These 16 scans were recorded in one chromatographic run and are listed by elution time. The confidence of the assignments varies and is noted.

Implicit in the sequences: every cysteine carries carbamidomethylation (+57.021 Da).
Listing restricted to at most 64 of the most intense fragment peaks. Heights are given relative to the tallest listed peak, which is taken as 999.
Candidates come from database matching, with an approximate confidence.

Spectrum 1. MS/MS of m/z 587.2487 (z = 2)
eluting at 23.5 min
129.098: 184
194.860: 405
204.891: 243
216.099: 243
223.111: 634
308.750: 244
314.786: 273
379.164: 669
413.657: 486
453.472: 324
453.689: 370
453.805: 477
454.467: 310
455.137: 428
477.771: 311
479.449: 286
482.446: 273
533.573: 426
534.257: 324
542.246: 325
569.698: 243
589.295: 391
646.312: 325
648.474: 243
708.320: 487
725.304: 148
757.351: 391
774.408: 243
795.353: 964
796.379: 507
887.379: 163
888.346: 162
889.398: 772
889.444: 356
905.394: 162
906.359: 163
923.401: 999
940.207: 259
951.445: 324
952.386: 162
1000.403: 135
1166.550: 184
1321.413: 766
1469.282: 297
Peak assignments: {"534.257": "y4", "708.320": "y6", "795.353": "y7", "379.164": "b3", "905.394": "y8-H2O", "223.111": "a2"}
Likeliest peptide: SYQSSSTEER
Confidence in the match: probable
Other candidates: none close
Termini: one end was not made by the enzyme

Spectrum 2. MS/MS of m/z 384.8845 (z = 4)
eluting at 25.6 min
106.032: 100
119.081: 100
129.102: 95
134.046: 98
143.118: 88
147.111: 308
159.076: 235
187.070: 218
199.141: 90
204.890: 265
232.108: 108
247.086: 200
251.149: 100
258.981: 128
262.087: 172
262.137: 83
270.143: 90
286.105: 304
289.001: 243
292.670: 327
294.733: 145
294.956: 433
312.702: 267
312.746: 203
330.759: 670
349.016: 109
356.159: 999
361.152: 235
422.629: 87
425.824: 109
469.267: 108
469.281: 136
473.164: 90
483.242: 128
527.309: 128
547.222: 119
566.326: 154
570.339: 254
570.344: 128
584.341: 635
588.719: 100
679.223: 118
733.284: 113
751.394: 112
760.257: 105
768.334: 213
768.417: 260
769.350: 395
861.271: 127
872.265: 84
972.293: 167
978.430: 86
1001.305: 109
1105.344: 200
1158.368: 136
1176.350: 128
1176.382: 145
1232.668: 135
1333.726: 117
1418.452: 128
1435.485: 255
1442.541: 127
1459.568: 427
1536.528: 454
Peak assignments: {"147.111": "y1", "262.137": "y2", "1105.344": "y9", "1176.382": "y10", "1435.485": "y12", "262.087": "b2", "361.152": "b3", "547.222": "b5", "872.265": "b8", "1001.305": "b9", "129.102": "y1-H2O", "972.293": "y8-H2O", "1158.368": "y10-H2O", "1418.452": "y12-NH3", "1536.528": "p"}
Likeliest peptide: TCVADESAENCDK + a calcium ion in place of two protons (+37.947 Da) (site open)
Confidence in the match: probable
Other candidates: none close

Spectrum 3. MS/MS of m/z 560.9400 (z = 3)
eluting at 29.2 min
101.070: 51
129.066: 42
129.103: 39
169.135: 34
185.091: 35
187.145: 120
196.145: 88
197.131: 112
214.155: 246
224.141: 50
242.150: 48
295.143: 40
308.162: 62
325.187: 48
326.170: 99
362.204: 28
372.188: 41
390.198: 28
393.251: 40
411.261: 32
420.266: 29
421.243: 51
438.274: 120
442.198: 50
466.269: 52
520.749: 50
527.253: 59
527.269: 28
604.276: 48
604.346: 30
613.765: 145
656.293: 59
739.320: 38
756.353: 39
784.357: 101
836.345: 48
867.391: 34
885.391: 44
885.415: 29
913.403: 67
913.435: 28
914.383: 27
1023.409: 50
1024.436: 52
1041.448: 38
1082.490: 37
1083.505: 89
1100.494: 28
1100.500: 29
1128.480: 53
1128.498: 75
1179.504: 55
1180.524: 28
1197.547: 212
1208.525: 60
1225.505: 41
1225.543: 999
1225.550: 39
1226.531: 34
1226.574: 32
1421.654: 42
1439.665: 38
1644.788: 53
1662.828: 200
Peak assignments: {"390.198": "y3", "527.253": "y4", "656.293": "y5", "784.357": "y6", "913.403": "y7", "1041.448": "y8", "1128.498": "y9", "1225.543": "y10", "1439.665": "y12", "242.150": "b2", "129.103": "y1-H2O", "372.188": "y3-H2O", "1024.436": "y8-NH3", "1208.525": "y10-NH3", "604.276": "y10-H2O²⁺", "1421.654": "y12-H2O", "224.141": "b2-H2O", "325.187": "b3-H2O", "326.170": "b3-NH3", "438.274": "b4-H2O", "101.070": "a1", "214.155": "a2", "185.091": "PS internal"}
Likeliest peptide: QITIPSQEQEHS(fo)QK
Confidence in the match: probable
Other candidates: none close

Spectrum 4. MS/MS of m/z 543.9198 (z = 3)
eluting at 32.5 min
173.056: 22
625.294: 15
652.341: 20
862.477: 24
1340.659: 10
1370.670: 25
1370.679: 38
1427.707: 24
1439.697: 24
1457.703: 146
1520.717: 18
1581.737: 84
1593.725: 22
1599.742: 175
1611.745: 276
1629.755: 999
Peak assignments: no assignments
Likeliest peptide: unknown

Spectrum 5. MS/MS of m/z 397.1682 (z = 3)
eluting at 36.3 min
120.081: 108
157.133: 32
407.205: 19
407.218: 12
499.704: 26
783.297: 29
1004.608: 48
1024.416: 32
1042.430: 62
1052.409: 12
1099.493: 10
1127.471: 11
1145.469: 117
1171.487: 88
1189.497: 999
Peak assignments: {"407.205": "y3", "1042.430": "y9", "783.297": "b7", "1024.416": "y9-H2O", "1189.497": "p", "120.081": "Imm-F"}
Likeliest peptide: FTNIGPDTMR and a calcium ion in place of two protons (+37.947 Da), position not fixed by the fragments
Confidence in the match: outside chance
Other candidates: none close

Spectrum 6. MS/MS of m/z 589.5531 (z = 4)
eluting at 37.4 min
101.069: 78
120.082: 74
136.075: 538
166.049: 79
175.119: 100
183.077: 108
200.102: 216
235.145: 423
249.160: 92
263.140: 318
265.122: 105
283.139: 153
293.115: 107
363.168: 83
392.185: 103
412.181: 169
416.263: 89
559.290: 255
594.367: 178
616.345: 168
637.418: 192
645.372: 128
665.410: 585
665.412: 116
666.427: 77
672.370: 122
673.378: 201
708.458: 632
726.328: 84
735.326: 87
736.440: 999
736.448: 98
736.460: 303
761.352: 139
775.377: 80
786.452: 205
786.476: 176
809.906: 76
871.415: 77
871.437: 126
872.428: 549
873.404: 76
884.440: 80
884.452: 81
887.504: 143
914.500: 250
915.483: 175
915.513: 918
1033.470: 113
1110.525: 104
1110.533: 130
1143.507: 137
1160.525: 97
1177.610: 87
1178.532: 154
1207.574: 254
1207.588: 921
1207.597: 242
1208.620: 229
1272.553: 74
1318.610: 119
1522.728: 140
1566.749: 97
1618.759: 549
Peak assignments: {"175.119": "y1", "416.263": "y3", "616.345": "y5", "884.440": "y7", "1110.533": "y9", "1207.588": "y10", "761.352": "y13²⁺", "1618.759": "y14", "594.367": "b6", "665.410": "b7", "736.448": "b8", "1318.610": "y11-H2O", "637.418": "a7", "1177.610": "p²⁺", "200.102": "GAA internal", "283.139": "PGQ internal", "412.181": "PGQE internal"}
Likeliest peptide: LRPGLGAAPGQEPPEHMAELQR as its M+1 isotope
Confidence in the match: probable
Other candidates: none close
From protein: Sulfhydryl oxidase (QSOX1, H2Q0P8)

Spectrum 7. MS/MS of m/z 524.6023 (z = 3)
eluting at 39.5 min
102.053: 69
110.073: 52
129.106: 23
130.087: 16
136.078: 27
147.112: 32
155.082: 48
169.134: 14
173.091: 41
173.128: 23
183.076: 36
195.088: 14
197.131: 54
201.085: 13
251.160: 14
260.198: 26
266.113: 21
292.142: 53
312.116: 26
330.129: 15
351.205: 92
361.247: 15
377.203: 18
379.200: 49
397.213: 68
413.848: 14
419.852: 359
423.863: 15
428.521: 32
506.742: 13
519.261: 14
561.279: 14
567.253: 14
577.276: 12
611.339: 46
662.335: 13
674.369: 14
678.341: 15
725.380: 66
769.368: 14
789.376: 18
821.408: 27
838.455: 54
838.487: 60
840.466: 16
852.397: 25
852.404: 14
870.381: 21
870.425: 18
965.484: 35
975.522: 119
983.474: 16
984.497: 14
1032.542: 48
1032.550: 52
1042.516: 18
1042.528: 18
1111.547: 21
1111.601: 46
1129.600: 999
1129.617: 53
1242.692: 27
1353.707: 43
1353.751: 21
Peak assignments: {"147.112": "y1", "260.198": "y2", "361.247": "y3", "611.339": "y5", "725.380": "y6", "838.455": "y7", "975.522": "y8", "1032.550": "y9", "1129.600": "y10", "1242.692": "y11", "201.085": "b2", "330.129": "b3", "130.087": "y1-NH3", "1111.601": "y10-H2O", "1353.707": "y12-H2O", "183.076": "b2-H2O", "312.116": "b3-H2O", "102.053": "a1", "173.091": "a2", "155.082": "PG internal", "195.088": "GH internal", "292.142": "PGH internal", "110.073": "Imm-H", "136.078": "Imm-Y"}
Likeliest peptide: EAT(fo)IPGHLNSYTIK
Confidence in the match: probable
Other candidates: none close

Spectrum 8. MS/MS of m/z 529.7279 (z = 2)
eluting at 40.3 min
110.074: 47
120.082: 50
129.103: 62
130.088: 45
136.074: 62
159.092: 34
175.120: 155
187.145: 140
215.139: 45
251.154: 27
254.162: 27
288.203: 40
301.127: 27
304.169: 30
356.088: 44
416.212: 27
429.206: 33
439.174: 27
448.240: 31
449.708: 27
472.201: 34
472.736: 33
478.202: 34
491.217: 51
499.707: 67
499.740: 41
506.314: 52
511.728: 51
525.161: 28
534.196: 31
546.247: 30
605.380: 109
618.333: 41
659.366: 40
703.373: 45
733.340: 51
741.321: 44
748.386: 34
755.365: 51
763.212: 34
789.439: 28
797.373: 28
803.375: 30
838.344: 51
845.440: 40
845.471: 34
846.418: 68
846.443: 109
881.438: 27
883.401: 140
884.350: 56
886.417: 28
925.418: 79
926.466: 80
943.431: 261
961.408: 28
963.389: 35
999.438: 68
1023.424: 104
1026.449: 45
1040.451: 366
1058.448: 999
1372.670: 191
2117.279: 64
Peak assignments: {"175.120": "y1", "288.203": "y2", "506.314": "y4", "605.380": "y5", "886.417": "y8", "943.431": "y9", "884.350": "b9", "741.321": "y6-NH3", "797.373": "y7-H2O", "925.418": "y9-H2O", "120.082": "Imm-F"}
Likeliest peptide: DGAGDVAFIR, carrying a calcium ion in place of two protons (+37.947 Da) at an undetermined site
Confidence in the match: probable
Other candidates: none close

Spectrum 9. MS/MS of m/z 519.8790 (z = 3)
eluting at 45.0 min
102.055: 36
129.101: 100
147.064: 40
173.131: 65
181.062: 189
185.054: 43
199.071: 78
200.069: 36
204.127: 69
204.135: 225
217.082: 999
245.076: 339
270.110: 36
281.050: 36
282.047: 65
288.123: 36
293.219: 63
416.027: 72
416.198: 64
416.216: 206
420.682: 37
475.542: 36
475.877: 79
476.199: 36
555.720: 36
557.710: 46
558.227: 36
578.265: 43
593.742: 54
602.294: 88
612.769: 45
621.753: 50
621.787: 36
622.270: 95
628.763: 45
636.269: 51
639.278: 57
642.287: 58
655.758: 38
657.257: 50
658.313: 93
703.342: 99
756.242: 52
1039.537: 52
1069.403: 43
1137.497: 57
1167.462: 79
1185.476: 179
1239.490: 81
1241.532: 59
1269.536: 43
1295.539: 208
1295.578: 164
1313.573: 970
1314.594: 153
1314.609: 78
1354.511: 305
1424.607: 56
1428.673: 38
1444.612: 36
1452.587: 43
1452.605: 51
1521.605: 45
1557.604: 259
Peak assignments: {"204.135": "y2", "416.216": "y4", "602.294": "y5", "703.342": "y6", "1313.573": "y12", "245.076": "b2", "756.242": "b7", "1239.490": "b11", "1354.511": "b12", "129.101": "y1-H2O", "476.199": "y8-H2O²⁺", "1137.497": "y10-H2O", "612.769": "y11-H2O²⁺", "1424.607": "y13-H2O", "217.082": "a2", "288.123": "a3", "270.110": "PDG internal", "102.055": "Imm-E"}
Likeliest peptide: DEASSVEVTWPDGK with a calcium ion in place of two protons (+37.947 Da); the site is not settled
Confidence in the match: probable
Other candidates: none close

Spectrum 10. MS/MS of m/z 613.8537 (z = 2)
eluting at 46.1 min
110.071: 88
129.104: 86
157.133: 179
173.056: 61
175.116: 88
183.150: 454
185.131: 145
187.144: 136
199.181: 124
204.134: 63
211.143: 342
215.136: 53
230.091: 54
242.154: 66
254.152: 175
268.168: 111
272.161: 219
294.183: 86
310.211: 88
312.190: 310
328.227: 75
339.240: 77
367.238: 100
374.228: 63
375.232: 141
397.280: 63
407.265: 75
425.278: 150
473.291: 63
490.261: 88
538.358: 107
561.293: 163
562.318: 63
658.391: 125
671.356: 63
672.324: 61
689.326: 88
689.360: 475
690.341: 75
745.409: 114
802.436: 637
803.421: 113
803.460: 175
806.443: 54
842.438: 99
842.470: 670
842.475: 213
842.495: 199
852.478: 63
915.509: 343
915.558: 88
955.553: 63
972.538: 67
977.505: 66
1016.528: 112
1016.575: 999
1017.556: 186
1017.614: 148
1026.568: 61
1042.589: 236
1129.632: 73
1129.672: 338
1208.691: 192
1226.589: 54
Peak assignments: {"175.116": "y1", "375.232": "y3", "490.261": "y4", "561.293": "y5", "689.360": "y6", "802.436": "y7", "915.509": "y8", "1016.575": "y9", "1129.672": "y10", "211.143": "b2", "312.190": "b3", "425.278": "b4", "538.358": "b5", "852.478": "b8", "671.356": "y6-H2O", "672.324": "y6-NH3", "294.183": "b3-H2O", "407.265": "b4-H2O", "183.150": "a2", "397.280": "a4", "187.144": "LT-CO internal", "215.136": "LT internal"}
Likeliest peptide: PLTLLQADTVR
Confidence in the match: secure
Other candidates: none close
Termini: one end was not made by the enzyme

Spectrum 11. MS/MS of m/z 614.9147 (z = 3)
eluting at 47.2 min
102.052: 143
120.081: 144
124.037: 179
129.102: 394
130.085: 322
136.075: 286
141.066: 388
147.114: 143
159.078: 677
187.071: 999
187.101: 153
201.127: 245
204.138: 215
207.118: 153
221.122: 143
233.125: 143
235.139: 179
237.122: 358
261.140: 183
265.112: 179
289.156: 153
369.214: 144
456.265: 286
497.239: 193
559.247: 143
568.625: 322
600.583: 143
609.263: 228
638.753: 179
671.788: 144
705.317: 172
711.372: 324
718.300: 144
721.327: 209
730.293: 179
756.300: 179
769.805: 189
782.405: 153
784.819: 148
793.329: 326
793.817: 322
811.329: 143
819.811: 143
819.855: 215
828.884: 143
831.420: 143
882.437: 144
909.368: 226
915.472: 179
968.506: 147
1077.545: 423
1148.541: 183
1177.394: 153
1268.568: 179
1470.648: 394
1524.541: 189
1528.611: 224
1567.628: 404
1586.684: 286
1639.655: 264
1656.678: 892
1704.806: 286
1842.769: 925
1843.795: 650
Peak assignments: no assignments
Likeliest peptide: unknown

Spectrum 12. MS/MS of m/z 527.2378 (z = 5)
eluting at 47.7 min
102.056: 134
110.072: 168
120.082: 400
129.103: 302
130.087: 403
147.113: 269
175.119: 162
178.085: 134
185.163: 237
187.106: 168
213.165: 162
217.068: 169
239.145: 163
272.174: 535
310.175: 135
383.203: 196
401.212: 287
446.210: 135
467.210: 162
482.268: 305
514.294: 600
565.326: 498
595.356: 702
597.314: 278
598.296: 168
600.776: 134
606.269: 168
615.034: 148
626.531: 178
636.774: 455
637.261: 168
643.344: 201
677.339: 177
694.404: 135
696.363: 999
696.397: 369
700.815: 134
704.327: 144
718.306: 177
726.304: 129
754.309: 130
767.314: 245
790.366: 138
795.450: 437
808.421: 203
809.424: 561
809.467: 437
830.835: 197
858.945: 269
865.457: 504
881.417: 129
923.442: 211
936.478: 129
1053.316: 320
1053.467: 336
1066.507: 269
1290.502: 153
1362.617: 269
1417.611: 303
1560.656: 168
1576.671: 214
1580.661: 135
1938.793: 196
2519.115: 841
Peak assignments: {"147.113": "y1", "565.326": "y5", "808.421": "y7", "1417.611": "y12", "2519.115": "y21", "595.356": "b5", "809.467": "b7", "1938.793": "b16", "129.103": "y1-H2O", "130.087": "y1-NH3", "677.339": "y6-NH3", "185.163": "a2", "383.203": "RPE internal", "102.056": "Imm-E", "110.072": "Imm-H", "120.082": "Imm-F"}
Likeliest peptide: LVRPEVDVM(ox)CTAFHDNEGTFLK with a calcium ion in place of two protons (+37.947 Da) (unlocalised)
Confidence in the match: uncertain
Other candidates: none close

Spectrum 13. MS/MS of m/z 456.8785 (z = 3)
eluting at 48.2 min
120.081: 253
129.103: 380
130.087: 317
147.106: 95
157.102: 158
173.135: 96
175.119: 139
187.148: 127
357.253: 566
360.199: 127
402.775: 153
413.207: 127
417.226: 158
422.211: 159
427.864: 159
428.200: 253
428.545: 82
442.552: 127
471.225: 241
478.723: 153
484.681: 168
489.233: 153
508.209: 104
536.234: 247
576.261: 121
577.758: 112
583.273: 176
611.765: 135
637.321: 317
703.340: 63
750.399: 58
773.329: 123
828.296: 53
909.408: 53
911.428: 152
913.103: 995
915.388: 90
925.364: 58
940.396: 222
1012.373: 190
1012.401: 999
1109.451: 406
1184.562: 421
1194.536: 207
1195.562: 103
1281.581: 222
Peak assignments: {"357.253": "y3", "428.200": "y7²⁺", "478.723": "y8²⁺", "536.234": "y9²⁺", "1184.562": "y10", "1281.581": "y11", "413.207": "b4", "1012.401": "b9", "1109.451": "b10", "129.103": "y1-H2O", "130.087": "y1-NH3", "120.081": "Imm-F"}
Likeliest peptide: SPIDTFPTDPIK, carrying a calcium ion in place of two protons (+37.947 Da) at an undetermined site
Confidence in the match: probable
Other candidates: none close

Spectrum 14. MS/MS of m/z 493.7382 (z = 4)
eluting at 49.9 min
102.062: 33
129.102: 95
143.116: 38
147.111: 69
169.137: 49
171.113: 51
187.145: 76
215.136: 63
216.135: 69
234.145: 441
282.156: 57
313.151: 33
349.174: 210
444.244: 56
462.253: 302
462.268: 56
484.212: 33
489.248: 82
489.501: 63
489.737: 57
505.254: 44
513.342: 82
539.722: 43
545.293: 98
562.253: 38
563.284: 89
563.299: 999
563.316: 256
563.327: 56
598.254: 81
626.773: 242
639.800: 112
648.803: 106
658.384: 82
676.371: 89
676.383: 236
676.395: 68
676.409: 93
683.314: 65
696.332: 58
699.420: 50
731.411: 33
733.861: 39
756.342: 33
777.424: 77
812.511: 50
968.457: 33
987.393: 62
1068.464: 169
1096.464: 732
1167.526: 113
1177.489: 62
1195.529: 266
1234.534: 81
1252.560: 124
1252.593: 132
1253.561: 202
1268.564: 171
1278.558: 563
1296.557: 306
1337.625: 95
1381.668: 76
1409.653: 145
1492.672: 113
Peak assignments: {"147.111": "y1", "234.145": "y2", "349.174": "y3", "462.253": "y4", "563.299": "y5", "282.156": "y5²⁺", "676.383": "y6", "777.424": "y7", "1096.464": "b10", "1195.529": "b11", "1296.557": "b12", "1409.653": "b13", "129.102": "y1-H2O", "216.135": "y2-H2O", "444.244": "y4-H2O", "545.293": "y5-H2O", "658.384": "y6-H2O", "1177.489": "b11-H2O", "1278.558": "b12-H2O", "1492.672": "b14-H2O", "1068.464": "a10", "1167.526": "a11", "489.248": "p-H2O⁴⁺", "215.136": "TL internal", "489.501": "p-H2O⁴⁺+i"}
Likeliest peptide: TSQIQGQVSEVTLTLDSK with a calcium ion in place of two protons (+37.947 Da) (unlocalised)
Confidence in the match: uncertain
Other candidates: none close

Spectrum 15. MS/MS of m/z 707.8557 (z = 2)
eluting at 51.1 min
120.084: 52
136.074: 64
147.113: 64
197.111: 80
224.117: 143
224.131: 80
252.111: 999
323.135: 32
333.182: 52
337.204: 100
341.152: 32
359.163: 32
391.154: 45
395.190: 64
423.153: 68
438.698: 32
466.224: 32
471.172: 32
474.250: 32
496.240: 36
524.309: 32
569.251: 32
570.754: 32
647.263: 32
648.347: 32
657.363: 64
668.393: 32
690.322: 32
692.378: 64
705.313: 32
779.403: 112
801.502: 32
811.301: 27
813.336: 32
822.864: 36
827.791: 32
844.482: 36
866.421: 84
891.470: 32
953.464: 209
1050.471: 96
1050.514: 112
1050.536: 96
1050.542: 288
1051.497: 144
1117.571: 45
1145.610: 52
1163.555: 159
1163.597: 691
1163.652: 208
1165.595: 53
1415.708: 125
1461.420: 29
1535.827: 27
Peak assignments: no assignments
Likeliest peptide: not identified

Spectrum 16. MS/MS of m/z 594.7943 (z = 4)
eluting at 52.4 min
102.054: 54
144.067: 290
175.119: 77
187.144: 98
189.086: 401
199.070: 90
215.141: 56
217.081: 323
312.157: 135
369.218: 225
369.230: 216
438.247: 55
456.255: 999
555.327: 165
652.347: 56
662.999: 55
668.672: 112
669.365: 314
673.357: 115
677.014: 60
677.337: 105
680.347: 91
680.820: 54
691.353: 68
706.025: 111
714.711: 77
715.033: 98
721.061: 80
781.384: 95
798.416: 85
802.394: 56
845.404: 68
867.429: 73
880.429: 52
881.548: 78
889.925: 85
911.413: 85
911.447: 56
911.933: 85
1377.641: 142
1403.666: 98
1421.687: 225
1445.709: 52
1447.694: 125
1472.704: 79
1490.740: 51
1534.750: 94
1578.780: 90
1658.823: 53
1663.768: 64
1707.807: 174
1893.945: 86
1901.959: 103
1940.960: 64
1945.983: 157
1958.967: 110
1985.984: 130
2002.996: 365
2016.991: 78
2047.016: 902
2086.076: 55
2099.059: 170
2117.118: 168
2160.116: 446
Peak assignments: no assignments
Likeliest peptide: no reliable match

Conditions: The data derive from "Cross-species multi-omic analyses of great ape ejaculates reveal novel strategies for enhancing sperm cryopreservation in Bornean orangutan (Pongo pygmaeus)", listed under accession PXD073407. Organisms in this study: Pan troglodytes and Pongo pygmaeus. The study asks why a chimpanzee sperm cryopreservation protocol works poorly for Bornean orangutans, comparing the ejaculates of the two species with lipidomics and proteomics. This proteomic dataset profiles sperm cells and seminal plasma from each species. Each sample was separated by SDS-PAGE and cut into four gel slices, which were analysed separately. The sample: material: seminal plasma. The proteins underwent trypsin digestion. Data acquired on Orbitrap Fusion.